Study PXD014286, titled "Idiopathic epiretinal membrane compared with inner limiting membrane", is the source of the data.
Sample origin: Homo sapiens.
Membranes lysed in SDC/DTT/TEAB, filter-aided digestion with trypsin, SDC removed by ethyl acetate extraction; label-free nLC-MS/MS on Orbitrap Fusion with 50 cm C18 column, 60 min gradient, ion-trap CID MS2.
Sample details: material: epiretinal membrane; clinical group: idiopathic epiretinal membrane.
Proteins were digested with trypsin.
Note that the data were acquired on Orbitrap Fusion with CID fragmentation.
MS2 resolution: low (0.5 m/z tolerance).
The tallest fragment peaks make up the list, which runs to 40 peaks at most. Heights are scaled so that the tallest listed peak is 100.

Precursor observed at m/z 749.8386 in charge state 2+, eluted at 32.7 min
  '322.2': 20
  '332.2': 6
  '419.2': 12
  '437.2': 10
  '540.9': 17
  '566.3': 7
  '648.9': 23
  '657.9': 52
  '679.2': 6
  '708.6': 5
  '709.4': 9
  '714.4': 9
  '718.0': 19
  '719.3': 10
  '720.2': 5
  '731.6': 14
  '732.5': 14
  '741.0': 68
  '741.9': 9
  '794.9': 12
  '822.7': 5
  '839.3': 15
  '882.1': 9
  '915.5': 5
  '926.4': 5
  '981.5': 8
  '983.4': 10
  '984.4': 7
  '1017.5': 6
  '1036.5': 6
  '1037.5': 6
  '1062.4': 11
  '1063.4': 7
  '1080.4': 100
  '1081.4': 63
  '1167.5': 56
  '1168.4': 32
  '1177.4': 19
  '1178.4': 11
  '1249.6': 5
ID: ALM[Oxidation]SPGSC[Carbamidomethyl]LEDFR
Conf.: 0.99
Chemical formula: C62H99N17O22S2 | Monoisotopic mass: 1497.6592 Da | Precursor mass error: +2.3 ppm | Backbone bonds with an ion: 11 of 12 | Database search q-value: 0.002 | Protein: Collagen alpha-4(IV) chain (COL4A4, P53420) | Organism: Homo sapiens | Cleavage: one end was not made by the enzyme | Residues the ladder does not order: F12-R13
Explained peaks: 322.2: y2, 437.2: y3, 566.3: y4, 679.2: y5, 839.3: y6, 926.4: y7, 983.4: y8, 1080.4: y9, 540.9: y9^2, 1167.5: y10, 657.9: y11^2, 714.4: y12^2, 332.2: b3, 419.2: b4, 1062.4: b10, 1177.4: b11, 648.9: y11-H2O^2, 741.0: prec-H2O^2, 984.4: y8 M+1, 1081.4: y9 M+1, 1168.4: y10 M+1, 1178.4: b11 M+1